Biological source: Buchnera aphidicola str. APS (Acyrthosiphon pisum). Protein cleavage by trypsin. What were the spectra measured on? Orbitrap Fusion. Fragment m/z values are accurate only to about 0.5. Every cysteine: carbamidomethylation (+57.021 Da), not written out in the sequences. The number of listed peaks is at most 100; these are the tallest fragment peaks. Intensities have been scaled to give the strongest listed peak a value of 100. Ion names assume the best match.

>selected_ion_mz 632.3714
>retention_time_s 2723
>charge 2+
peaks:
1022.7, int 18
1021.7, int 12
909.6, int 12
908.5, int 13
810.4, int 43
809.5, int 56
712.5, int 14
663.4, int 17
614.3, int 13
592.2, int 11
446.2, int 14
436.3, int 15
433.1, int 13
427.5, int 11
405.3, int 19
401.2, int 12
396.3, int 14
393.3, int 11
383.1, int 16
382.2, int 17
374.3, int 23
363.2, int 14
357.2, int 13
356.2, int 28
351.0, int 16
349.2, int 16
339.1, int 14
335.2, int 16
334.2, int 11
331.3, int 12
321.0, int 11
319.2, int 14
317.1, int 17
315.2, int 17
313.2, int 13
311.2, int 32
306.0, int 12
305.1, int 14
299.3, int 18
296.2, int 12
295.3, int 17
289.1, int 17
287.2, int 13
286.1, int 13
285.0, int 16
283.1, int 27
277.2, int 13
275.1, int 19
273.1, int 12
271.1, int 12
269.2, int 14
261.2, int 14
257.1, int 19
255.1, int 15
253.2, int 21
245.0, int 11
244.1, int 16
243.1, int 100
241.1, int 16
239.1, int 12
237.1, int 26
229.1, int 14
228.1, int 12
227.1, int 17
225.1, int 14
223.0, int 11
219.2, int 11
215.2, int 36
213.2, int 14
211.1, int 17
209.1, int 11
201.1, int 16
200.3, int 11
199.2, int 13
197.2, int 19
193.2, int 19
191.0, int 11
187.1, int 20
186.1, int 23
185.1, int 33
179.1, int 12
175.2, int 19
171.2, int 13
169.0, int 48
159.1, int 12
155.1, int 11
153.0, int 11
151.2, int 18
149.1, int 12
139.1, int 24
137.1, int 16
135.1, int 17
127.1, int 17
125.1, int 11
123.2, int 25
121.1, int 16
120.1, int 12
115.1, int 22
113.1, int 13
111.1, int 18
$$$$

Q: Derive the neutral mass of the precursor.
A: The calculation (m/z − 1.00728) × 2 returns 1262.728 Da.

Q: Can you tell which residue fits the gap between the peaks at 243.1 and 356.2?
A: Spacing 113.1 -> leucine or isoleucine (L/I), residue mass 113.1.

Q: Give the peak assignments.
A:
ion	m/z
y3+ +AAK	289.1
y4+ +F	436.3
y6+ +LY	712.5
y7+ +P	809.5
y8+ +V	908.5
y9+ +I	1021.7
b2+ +IE	243.1
b3+ +I	356.2
y3-H2O+	271.1
b2-H2O+	225.1
a2+	215.2
imm F	120.1

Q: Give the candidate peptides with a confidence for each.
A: {"IEIVPLYFAAK": 0.99}

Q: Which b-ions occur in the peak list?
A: b2 and b3.